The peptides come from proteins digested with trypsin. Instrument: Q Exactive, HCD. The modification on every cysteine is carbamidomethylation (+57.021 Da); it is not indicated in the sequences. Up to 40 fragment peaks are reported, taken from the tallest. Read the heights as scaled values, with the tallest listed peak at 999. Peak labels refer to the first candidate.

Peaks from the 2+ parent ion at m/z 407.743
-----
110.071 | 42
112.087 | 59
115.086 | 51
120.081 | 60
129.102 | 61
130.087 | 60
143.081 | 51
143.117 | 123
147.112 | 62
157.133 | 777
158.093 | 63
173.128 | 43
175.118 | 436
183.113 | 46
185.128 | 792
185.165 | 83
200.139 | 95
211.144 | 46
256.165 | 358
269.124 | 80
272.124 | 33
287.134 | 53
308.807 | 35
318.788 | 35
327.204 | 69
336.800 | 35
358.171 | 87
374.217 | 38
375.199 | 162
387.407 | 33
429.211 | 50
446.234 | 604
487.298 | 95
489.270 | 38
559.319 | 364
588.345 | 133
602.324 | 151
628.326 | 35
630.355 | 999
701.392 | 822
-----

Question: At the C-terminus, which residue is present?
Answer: R (arginine).

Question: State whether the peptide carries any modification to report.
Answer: Nope.

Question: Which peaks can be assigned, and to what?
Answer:
mz,ion
112.087,imm. R-17
115.086,int AA-28
143.081,int AA
157.133,a2
158.093,y1-17
175.118,y1
185.128,b2
256.165,b3
272.124,int AAE
287.134,y2-17
327.204,int AALA
358.171,y3-17
375.199,y3
429.211,y4-17
446.234,y4
559.319,y5
630.355,y6
701.392,y7

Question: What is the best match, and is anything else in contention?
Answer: {"IAALAAER": "almost certain, 99%"}

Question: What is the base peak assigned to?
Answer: The identity of the m/z 630.355 peak is y6: the last 6 residues (ALAAER), charge 1+.

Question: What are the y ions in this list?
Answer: y1, y3, y4, y5, y6 and y7.

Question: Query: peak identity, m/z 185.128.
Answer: The ion at m/z 185.128 is b2, corresponding to the first 2 residues (IA), charge 1+.